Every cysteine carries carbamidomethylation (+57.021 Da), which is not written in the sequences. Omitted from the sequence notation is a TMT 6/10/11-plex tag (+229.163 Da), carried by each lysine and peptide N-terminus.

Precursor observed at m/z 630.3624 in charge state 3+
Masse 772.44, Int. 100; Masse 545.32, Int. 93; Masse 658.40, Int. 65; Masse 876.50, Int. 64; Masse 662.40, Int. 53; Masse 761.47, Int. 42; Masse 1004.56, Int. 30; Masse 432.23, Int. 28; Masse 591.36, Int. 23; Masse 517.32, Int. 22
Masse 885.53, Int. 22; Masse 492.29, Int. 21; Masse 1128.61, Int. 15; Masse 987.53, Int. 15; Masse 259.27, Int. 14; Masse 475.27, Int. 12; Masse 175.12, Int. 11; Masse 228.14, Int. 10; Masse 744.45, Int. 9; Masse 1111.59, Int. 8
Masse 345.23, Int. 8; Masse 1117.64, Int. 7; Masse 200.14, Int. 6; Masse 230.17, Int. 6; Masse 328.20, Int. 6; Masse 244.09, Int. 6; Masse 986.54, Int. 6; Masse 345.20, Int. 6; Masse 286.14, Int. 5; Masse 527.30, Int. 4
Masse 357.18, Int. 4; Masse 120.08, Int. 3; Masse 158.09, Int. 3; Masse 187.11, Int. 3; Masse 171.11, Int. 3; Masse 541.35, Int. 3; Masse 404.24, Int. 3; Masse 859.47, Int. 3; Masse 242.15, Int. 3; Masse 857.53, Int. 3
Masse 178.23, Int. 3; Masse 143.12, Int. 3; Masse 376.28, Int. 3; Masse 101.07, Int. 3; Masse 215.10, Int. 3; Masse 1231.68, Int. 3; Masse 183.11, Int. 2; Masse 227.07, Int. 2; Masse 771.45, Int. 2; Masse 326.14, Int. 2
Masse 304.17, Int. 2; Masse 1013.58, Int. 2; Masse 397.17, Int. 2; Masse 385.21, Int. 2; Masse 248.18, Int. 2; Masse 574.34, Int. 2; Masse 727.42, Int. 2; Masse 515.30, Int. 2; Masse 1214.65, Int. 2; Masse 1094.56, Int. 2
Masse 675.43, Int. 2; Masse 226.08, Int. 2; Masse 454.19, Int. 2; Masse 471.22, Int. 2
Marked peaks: y1 +R at 175.12, y3 +GL at 345.23, y4 +F at 492.29, y5 +V at 591.36, y6 +A at 662.40, y7 +V at 761.47, y8 +D at 876.50, y9 +Q at 1004.56, y10 +L at 1117.64, y11 +N at 1231.68, b1 +D at 345.20, b2 +S at 432.23, b3 +I at 545.32, b4 +I at 658.40, b5 +N at 772.44, b6 +L at 885.53, b7 +Q at 1013.58, b8 +D at 1128.61, y1-NH3 at 158.09, y3-NH3 at 328.20, y4-NH3 at 475.27, y5-NH3 at 574.34, y7-NH3 at 744.45, y8-NH3 at 859.47, y9-H2O at 986.54, y9-NH3 at 987.53, y11-NH3 at 1214.65, b3-H2O at 527.30, b8-NH3 at 1111.59, a2 at 404.24, a3 at 517.32, a6 at 857.53, VA-CO internal at 143.12, VA internal at 171.11, DV-CO internal at 187.11, IN-CO internal at 200.14, DV internal at 215.10, IN internal at 228.14, LQ internal at 242.15, QD internal at 244.09, DVA internal at 286.14, VFG internal at 304.17, LQD internal at 357.18, DVAV internal at 385.21, NLQD internal at 471.22, imm. Q at 101.07, imm. F at 120.08, tag ion at 230.17
Top hit: DSIINLQDVAVFGLR
Probability: 99%
Other contenders: none
Modifications: only the fixed ones
Chemical formula: C82[13C]4H142N21[15N]O25
Monoisotopic mass: 1888.0621 Da
Precursor error: +1.7 ppm
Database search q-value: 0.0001
Protein's organism: Bacillus subtilis
Order not fixed by the main ion series: G13-L14

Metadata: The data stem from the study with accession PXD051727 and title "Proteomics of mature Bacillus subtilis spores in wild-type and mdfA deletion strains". In terms of species, the sample is from Bacillus subtilis PY79. Recorded for this sample: strain: PY79; material: mature spores; extract: high pH reversed-phase peptide fraction; fraction: 6. The proteins underwent trypsin digestion. The experiment used Orbitrap Fusion as its mass spectrometer.